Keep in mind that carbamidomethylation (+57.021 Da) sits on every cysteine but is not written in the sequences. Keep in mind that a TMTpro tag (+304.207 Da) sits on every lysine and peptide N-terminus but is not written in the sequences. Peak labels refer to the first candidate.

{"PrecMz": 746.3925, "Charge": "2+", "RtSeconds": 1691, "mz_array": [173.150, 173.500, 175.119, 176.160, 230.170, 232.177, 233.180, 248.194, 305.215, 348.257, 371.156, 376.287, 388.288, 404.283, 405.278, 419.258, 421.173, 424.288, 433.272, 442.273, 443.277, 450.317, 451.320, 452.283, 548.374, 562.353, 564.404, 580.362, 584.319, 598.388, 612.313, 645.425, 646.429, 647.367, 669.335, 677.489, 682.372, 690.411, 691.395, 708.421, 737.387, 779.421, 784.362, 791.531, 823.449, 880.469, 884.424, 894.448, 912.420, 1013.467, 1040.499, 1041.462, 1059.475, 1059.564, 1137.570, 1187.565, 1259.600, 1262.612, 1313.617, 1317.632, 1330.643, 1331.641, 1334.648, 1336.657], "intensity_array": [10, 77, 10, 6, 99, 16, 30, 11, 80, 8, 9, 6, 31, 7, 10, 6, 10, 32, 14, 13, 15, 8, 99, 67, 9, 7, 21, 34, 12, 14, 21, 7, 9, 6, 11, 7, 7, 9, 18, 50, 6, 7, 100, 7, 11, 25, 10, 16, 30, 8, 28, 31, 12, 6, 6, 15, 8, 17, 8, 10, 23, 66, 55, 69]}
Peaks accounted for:
y_1 +K 451.320
y_2 +E 580.362
y_3 +Q 708.421
y_4 +D 823.449
y_5 +G 880.469
y_6 +C 1040.499
b_1 +F 452.283
b_2 +C 612.313
b_3 +G 669.335
b_4 +D 784.362
b_5 +Q 912.420
b_6 +E 1041.462
y_2-H2O 562.353
y_3-H2O 690.411
y_3-NH3 691.395
a_1 424.288
a_2 584.319
a_5 884.424
a_6 1013.467
precursor-H2O++ 737.387
cleaved tag 305.215
Best hit: FCGDQEK
Confidence in the match: very high, 99%
PTMs: only the fixed ones
Chemical formula: C52[13C]14H104N12[15N]4O20S
Mass error: +1.3 ppm
Intensity explained: 46%
Bonds covered: 6 of 6
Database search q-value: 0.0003
Species: Rattus norvegicus

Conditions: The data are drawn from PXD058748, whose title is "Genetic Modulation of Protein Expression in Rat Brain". The analysed material came from Rattus norvegicus. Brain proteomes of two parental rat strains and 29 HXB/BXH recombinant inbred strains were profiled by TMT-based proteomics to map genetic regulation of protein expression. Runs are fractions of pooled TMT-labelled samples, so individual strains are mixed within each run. Sample details: material: whole brain. The sample was digested using trypsin. Instrument used: Orbitrap Fusion. Fragmentation used: HCD.